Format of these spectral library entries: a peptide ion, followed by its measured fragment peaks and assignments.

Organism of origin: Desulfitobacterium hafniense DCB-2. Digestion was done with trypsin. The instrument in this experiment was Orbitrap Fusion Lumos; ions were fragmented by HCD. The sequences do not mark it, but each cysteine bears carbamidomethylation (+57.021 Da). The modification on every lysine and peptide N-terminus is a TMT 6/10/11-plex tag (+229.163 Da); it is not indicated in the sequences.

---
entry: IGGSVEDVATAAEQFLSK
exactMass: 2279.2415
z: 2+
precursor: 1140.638
mzs: [887.474, 230.172, 463.312, 986.543, 1057.581, 544.334, 343.257, 315.262, 576.397, 376.279, 723.466, 772.446, 643.403, 1158.629, 851.526, 1051.606, 991.537, 615.408, 1122.642, 1223.692, 1294.730, 1229.666, 400.279, 516.339, 1300.703, 178.250, 980.568, 1393.799, 457.301, 156.078, 644.351, 1429.748, 807.415, 1211.656, 920.501, 1138.607, 744.451, 493.775, 834.500, 1557.808]
intensities: [100, 87, 35, 29, 27, 24, 23, 21, 20, 19, 18, 18, 15, 15, 14, 14, 13, 13, 12, 12, 11, 11, 10, 10, 10, 9, 9, 9, 9, 9, 9, 9, 8, 7, 7, 7, 6, 6, 6, 5]
label: ["b7", "intact tag", "y2", "b8", "b9", "b4", "b1", "a1", "y3", "y1", "y4", "b6", "b5", "b10", "y5", "y7", null, "a5", "y8", "y9", "y10", "b11", "b2", "a4", "b12", null, "y6", "y11", "b3", null, null, "b13", null, "b11-H2O", null, null, "a6", null, "y5-NH3", "b14"]
P(correct): 0.99

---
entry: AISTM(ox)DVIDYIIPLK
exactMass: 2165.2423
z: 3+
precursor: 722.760
mzs: [659.397, 376.279, 586.417, 707.361, 489.364, 864.439, 230.172, 452.246, 992.531, 820.446, 136.077, 636.324, 903.484, 963.508, 732.486, 1191.620, 549.291, 921.494, 178.255, 487.764, 800.440, 699.501, 461.251, 845.939, 974.520, 602.448, 414.294, 573.360, 574.301, 602.375, 845.437, 749.411, 641.386, 366.205, 197.130, 1127.621, 432.723, 501.327, 292.128, 679.365]
intensities: [100, 88, 84, 75, 54, 45, 40, 34, 31, 29, 24, 20, 18, 18, 17, 16, 16, 15, 15, 14, 14, 14, 13, 13, 13, 13, 12, 11, 11, 11, 10, 10, 10, 9, 9, 9, 9, 9, 8, 8]
label: [null, "y1", "y3", null, "y2", "b6", "intact tag", null, null, null, "immonium Y", null, null, "b7", null, "b9", null, null, null, null, "b6-CH4SO", "y4", null, null, null, null, "b2", null, null, "b4", null, "b5", null, null, null, "b9-CH4SO", null, "b3", null, null]
P(correct): 0.99